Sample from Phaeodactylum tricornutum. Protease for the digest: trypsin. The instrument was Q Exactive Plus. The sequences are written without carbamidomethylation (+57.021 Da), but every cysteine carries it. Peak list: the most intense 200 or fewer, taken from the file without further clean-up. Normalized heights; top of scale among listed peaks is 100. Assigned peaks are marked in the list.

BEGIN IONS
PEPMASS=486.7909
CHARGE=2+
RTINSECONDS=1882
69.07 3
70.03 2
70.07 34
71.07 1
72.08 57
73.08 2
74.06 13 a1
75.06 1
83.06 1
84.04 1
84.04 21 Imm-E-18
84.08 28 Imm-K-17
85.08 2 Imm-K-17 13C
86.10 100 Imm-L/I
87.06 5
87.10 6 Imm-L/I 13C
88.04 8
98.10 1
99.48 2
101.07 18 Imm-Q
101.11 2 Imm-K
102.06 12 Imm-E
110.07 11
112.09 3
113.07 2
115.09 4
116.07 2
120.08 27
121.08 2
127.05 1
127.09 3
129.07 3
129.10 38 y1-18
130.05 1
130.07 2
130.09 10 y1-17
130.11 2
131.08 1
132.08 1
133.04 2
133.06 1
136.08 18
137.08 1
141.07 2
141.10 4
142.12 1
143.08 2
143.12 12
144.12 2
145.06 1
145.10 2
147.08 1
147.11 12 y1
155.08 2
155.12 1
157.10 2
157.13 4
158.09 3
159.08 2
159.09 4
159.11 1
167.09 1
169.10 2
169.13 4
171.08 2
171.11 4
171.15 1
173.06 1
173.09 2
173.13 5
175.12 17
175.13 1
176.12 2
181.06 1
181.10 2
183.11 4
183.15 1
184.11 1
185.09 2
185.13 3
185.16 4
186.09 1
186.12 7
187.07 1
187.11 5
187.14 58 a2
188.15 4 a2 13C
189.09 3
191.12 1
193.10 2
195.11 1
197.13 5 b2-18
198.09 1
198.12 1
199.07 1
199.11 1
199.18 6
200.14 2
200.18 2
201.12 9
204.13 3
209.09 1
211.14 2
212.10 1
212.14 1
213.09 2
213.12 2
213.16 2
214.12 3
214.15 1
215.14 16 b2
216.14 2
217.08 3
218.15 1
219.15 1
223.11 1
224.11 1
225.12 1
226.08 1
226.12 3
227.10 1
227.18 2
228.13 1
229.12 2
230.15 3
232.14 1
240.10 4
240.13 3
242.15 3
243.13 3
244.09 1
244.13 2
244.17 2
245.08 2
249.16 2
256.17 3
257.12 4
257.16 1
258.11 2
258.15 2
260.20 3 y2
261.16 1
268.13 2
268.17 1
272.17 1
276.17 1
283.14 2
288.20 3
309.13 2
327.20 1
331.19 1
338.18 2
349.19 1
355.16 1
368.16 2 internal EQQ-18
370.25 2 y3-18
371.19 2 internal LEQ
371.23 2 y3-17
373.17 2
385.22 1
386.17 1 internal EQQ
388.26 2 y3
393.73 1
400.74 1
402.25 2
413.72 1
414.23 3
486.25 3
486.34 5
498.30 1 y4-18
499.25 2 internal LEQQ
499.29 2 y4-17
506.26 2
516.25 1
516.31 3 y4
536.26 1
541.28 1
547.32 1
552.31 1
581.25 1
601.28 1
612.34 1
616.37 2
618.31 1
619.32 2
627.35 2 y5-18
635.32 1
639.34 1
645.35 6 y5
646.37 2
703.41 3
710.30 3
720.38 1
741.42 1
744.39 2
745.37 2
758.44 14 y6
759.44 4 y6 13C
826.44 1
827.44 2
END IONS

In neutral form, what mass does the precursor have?
The expression (m/z − 1.00728) × 2 evaluates to 971.567 Da.

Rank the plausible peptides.
TLLEQQLK [confident]

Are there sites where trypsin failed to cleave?
The peptide contains none.

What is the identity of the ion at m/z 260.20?
m/z 260.20: y2, the last 2 residues (LK), charge 1+.

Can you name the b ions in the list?
b2.